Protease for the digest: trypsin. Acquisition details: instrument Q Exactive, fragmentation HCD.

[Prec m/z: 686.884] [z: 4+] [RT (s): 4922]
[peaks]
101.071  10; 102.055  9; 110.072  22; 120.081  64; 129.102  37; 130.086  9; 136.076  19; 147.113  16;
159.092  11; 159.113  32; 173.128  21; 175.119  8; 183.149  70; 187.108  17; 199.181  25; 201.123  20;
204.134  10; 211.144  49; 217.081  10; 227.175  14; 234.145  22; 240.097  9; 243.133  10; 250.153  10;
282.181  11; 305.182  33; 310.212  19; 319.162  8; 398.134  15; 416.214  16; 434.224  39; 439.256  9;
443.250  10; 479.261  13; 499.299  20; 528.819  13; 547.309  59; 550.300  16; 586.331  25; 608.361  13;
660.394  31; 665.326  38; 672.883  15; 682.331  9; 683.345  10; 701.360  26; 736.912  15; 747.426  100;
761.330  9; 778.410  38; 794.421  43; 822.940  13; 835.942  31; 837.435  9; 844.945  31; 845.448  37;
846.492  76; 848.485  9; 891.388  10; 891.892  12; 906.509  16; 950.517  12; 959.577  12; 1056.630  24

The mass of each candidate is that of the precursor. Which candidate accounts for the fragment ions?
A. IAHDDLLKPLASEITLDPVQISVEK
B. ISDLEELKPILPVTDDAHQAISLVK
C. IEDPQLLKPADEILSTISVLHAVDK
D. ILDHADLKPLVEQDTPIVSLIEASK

ILDHADLKPLVEQDTPIVSLIEASK (D).

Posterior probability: 99%
Identified fragments:
101.07 → immonium Q
102.06 → immonium E
110.07 → immonium H
129.10 → y1-H2O
130.09 → y1-NH3
147.11 → y1
159.11 → internal-VS-CO
173.13 → internal-SL-CO
183.15 → internal-PL-CO
187.11 → internal-VS
199.18 → a2
201.12 → internal-SL
211.14 → internal-PL
217.08 → internal-DT
227.18 → b2
234.15 → y2
243.13 → internal-IE
305.18 → y3
310.21 → internal-PLV
416.21 → y4-H2O
434.22 → y4
439.26 → internal-PLVE
443.25 → internal-SLIE
479.26 → b4
528.82 → y10++
547.31 → y5
550.30 → b5
608.36 → b11++
660.39 → y6
665.33 → b6
672.88 → b12++
736.91 → b13++
747.43 → y7
778.41 → b7
794.42 → b14++
835.94 → b15-H2O++
844.95 → b15++
845.45 → b15++ isotope
846.49 → y8
906.51 → b8
959.58 → y9
1056.63 → y10